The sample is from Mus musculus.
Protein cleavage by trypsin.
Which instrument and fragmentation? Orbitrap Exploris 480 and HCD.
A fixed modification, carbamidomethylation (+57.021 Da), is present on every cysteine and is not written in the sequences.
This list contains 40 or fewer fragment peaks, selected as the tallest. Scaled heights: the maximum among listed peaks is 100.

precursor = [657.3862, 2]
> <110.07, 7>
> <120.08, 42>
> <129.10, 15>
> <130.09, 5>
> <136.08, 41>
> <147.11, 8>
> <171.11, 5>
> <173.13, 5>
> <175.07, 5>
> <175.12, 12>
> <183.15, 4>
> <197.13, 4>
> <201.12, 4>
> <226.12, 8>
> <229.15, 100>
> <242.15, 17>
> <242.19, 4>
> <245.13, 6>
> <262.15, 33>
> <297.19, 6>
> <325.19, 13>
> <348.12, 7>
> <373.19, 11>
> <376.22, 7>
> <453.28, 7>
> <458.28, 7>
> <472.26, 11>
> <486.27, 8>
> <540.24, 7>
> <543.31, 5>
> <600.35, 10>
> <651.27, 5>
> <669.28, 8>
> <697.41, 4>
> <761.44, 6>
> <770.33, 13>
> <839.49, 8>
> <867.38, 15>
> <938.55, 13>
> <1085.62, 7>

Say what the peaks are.
120.08 Imm-F, 171.11 int. GL, 226.12 int. PQ, 229.15 y(2), 242.15 b(3), 242.19 int. LK, 245.13 int. FP, 325.19 int. PQV, 373.19 b(4), 376.22 y(3), 453.28 int. KPQV, 458.28 a(5), 472.26 int. PQVF, 486.27 b(5), 543.31 b(10)++, 839.49 b(8), 938.55 b(9), 1085.62 b(10)

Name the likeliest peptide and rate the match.
  AGLMLKPQVFPL 0.99

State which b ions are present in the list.
b3, b4, b5, b8, b9 and b10.

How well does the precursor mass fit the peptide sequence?
Error in ppm: +0.1 (calculated m/z 657.3861).

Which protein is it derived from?
BOS complex subunit NOMO1 (Nomo1, Q6GQT9), residues 467 to 478.